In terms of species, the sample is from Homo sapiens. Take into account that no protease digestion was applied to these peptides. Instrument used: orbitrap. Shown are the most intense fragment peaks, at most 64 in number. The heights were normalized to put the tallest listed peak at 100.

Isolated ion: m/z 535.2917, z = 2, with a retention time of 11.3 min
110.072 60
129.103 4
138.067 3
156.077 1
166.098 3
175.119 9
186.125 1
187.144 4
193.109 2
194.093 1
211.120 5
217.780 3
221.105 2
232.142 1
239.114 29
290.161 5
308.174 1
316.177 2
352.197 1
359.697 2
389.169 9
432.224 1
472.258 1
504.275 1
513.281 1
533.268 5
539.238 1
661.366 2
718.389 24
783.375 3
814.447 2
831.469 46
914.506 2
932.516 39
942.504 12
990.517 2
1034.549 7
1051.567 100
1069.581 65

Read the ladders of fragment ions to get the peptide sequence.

For the precursor at m/z 535.2917 in charge state 2+, the neutral mass is 1068.569 Da.

y ions in order from the C-terminus, measured from water plus a proton (19.018):
y1 175.119: +156.101 = R
y3 432.224: +257.105 = tentatively A + W, or E + Q, order unknown
y4 533.268: +101.044 = T
y5 661.366: +128.098 = K
y6 718.389: +57.023 = G
y7 831.469: +113.080 = L/I
y8 932.516: +101.047 = T
Last y ion to whole peptide (MH+): 137.06 = H

The b series goes from the N-terminus, and its starting value is a proton (1.007):
b2 239.114: +238.107 = tentatively H + T, order unknown
b3 352.197: +113.083 = L/I

Result: HTLGKT<gap 257.105>R, incomplete where a mass is shown. Read L as L or I.

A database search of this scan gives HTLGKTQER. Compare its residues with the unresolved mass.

The gap of 257.105 is QE, calculated 257.101.
The peptide's calculated mass is 1068.568 Da.

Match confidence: 99%
Fragment assignments: 175.119 -> y1 | 432.224 -> y3 | 533.268 -> y4 | 661.366 -> y5 | 718.389 -> y6 | 359.697 -> y6^2 | 831.469 -> y7 | 932.516 -> y8 | 239.114 -> b2 | 352.197 -> b3 | 814.447 -> y7-NH3 | 914.506 -> y8-H2O | 221.105 -> b2-H2O | 211.120 -> a2 | 1069.581 -> p | 186.125 -> internal GK | 110.072 -> immonium H